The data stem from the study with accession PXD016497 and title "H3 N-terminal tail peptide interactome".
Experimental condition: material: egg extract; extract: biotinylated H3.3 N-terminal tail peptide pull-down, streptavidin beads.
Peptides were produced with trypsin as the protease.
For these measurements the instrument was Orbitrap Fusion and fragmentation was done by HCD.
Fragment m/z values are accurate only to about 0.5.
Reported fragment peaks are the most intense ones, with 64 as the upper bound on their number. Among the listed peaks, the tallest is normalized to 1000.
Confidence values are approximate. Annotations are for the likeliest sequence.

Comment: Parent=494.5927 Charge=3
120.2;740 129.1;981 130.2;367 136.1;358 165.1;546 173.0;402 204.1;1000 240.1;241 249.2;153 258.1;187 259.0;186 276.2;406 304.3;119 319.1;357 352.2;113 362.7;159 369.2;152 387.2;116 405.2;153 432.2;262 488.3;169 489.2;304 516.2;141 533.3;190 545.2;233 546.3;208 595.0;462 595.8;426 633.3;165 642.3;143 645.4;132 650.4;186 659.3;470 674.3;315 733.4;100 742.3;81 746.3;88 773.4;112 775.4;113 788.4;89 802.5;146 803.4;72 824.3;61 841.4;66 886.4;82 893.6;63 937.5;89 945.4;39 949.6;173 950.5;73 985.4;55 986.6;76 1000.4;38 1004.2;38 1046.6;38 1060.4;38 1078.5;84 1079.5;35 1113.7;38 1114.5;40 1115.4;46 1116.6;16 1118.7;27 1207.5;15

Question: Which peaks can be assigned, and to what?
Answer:
120.2 → F immonium
129.1 → y(1)-H2O
204.1 → y(2)
258.1 → b(2)-H2O
276.2 → b(2)
319.1 → y(3)
387.2 → b(3)-NH3
405.2 → b(6)²⁺
432.2 → y(4)
516.2 → b(4)-NH3
533.3 → b(4)
595.0 → y(10)-H2O²⁺
674.3 → y(6)
802.5 → y(7)
803.4 → y(7) iso1
937.5 → b(7)
949.6 → y(8)
950.5 → y(8) iso1
1078.5 → y(9)
1079.5 → y(9) iso1

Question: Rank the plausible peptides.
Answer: FQQEFKELLDGK
Conf.: 99%

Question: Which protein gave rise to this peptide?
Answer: LOC398692 protein (LOC398692, Q7T0S6), residues 380 to 391; the same sequence is also encoded elsewhere (other genes: 1).

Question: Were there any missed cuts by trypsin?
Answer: 1 left uncut: after K6.

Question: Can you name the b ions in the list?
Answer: b2, b4, b6 and b7.

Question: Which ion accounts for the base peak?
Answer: Peak m/z 204.1 -> y(2): the last 2 residues (GK), charge 1+.